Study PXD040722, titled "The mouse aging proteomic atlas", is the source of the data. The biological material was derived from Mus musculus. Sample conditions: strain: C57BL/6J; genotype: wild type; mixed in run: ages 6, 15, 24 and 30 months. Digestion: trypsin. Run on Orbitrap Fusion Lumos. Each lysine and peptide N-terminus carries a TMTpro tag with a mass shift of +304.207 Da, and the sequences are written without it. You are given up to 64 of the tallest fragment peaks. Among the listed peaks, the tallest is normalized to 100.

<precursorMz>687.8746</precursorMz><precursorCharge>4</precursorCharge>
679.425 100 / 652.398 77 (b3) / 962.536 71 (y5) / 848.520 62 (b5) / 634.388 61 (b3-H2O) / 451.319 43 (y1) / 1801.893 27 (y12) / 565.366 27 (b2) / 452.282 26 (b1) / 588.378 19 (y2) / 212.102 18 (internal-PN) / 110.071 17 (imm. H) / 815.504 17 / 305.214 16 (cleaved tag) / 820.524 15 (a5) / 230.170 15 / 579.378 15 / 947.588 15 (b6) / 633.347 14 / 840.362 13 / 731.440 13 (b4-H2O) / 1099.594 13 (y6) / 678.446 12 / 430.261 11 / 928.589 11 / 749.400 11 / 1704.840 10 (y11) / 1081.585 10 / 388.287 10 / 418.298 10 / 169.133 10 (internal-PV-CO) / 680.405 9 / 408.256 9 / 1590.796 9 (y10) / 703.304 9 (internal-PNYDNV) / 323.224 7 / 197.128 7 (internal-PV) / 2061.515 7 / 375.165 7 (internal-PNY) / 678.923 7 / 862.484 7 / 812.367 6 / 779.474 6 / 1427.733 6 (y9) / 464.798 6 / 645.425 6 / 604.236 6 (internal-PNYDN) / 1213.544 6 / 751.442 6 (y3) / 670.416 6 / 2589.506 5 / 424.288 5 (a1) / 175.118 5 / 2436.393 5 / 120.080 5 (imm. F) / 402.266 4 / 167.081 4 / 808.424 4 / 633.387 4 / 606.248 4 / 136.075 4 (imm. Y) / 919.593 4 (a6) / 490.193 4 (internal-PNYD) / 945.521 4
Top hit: FLSPVVPNYDNVHPNYHK, 99%
PTMs: only the fixed ones | Formula: C116[13C]14H192N28[15N]4O33 | Calculated mass: 2747.4681 Da | Intensity explained: 62% | Bonds covered: 13 of 17 | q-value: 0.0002 | Protein match: Eukaryotic translation initiation factor 3 subunit L (Eif3l, Q8QZY1) | Taxon: Mus musculus